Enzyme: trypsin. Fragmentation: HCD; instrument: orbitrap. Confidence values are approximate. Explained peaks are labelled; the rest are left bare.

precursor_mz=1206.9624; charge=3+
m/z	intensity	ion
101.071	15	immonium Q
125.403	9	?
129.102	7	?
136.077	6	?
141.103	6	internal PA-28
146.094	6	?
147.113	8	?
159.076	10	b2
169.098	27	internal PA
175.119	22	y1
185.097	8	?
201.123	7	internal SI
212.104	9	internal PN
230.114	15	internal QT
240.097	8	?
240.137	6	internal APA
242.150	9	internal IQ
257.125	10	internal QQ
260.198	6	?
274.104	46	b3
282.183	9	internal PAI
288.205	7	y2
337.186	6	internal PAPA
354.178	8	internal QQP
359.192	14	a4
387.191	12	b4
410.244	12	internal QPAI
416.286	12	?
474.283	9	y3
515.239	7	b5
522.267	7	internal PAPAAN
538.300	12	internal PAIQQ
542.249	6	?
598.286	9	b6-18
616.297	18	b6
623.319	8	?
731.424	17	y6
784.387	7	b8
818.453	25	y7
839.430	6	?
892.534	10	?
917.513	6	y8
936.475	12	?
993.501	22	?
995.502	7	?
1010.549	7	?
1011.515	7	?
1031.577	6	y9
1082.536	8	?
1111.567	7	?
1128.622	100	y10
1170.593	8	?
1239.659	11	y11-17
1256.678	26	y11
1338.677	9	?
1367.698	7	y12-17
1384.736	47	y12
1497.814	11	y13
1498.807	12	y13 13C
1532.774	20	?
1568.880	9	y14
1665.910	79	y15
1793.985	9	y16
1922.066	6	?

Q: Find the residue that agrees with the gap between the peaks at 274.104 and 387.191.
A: Difference 113.087, in line with leucine or isoleucine (L/I) (residue mass 113.084).

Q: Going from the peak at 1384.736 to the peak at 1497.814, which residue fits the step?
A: Spacing 113.078 -> leucine or isoleucine (L/I), residue mass 113.084.

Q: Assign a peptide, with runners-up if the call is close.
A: {"SADIQTPAPAANTSISATQQPAIQQPNVSGTVWIR": "99%"}

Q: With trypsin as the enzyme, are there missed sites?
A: Zero missed sites.